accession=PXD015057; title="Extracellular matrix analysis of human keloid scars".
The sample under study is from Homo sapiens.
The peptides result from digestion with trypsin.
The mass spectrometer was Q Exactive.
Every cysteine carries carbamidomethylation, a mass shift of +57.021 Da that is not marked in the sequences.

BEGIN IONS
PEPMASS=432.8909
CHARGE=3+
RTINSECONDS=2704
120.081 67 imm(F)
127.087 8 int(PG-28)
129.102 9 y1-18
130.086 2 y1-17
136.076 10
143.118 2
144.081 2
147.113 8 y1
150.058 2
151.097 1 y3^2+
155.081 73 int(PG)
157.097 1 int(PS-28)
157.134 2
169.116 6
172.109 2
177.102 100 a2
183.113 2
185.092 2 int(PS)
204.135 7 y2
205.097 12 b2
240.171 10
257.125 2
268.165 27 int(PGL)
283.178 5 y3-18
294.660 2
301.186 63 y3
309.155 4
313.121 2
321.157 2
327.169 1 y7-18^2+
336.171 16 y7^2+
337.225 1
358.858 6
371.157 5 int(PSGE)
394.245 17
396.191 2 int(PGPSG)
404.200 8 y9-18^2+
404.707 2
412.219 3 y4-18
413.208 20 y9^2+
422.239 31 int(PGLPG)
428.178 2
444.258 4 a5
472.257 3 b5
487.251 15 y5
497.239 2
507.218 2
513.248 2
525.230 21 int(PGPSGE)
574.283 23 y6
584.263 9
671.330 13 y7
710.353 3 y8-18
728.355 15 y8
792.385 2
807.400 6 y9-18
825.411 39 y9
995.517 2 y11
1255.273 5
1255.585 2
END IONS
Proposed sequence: GFPGLPGPSGEPGK
Match confidence: 0.99
Molecular formula: C59H89N15O18
Mass error: -0.1 ppm
Intensity explained: 85%
Backbone bonds with an ion: 10 of 13
Residues the ladder does not order: G1-F2, G4-L5, G10-E11